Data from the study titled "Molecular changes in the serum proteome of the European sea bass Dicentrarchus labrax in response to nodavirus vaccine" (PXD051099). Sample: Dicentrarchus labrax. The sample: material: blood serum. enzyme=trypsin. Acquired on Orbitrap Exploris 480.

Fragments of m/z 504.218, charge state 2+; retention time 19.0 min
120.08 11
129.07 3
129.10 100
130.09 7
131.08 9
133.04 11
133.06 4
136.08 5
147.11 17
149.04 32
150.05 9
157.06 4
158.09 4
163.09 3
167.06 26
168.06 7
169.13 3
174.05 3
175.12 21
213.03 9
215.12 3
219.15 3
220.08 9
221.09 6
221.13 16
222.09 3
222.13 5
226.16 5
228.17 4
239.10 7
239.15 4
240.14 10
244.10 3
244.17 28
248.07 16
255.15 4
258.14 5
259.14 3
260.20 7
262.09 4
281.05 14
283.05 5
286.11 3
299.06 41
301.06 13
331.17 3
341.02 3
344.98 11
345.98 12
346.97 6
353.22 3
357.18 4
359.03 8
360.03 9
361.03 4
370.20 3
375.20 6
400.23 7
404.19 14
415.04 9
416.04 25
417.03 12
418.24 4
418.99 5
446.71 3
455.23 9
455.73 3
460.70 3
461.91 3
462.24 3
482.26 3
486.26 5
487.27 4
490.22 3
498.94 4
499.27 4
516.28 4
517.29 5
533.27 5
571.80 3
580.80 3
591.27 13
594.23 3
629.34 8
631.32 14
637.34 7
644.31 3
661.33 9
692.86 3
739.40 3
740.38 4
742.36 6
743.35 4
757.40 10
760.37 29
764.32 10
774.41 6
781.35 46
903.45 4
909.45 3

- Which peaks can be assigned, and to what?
  147.11 is y1, 244.17 is y2, 404.19 is y3, 259.14 is y4 2+, 631.32 is y5, 760.37 is y6, 460.70 is y7 2+, 248.07 is b2, 129.10 is y1-H2O, 130.09 is y1-NH3, 226.16 is y2-H2O, 499.27 is y4-H2O, 742.36 is y6-H2O, 743.35 is y6-NH3, 220.08 is a2, 133.04 is immonium C(cam)

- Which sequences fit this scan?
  {"SC[+57.0215]ENLC[+57.0215]PK": "high, 99%"}

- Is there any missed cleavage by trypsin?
  No.